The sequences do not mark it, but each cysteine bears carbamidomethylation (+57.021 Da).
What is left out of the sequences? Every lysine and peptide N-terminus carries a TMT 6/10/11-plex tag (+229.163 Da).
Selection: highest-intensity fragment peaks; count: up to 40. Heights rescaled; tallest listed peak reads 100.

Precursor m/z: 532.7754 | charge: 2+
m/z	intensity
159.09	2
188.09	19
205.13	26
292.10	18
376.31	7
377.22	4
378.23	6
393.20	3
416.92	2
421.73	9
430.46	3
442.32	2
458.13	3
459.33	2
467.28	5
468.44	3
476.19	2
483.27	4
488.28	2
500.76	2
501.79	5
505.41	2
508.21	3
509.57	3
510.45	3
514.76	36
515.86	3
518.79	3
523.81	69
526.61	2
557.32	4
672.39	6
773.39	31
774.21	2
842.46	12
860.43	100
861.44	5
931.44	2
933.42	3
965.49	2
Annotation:
* 205.13 = y1
* 292.10 = y2
* 393.20 = y3
* 508.21 = y4
* 458.13 = b2
* 557.32 = b3
* 672.39 = b4
* 773.39 = b5
* 860.43 = b6
* 188.09 = y1-NH3
* 842.46 = b6-H2O
* 523.81 = parent-H2O++
* 159.09 = W immonium
* 774.21 = b5 M+1
* 861.44 = b6 M+1
Peptide candidates:
- LDVDTSW (confidence 98%)
Formula: C45[13C]4H74N9[15N]O16
Cleavages seen: 5 of 6
Protein's organism: Rattus norvegicus
Order taken from the database: L1-D2

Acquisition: The sample originates from Rattus norvegicus. Sample details: strain: Han Wistar (RjHan:WI); time: 12 weeks on diet; diet: CDAA and CSAA animals mixed in one TMT plex. Proteins were subjected to digestion with trypsin. The mass spectrometer used was Orbitrap Fusion Lumos, with CID as the fragmentation method. Low-resolution MS/MS; allow 0.5 m/z on fragment masses.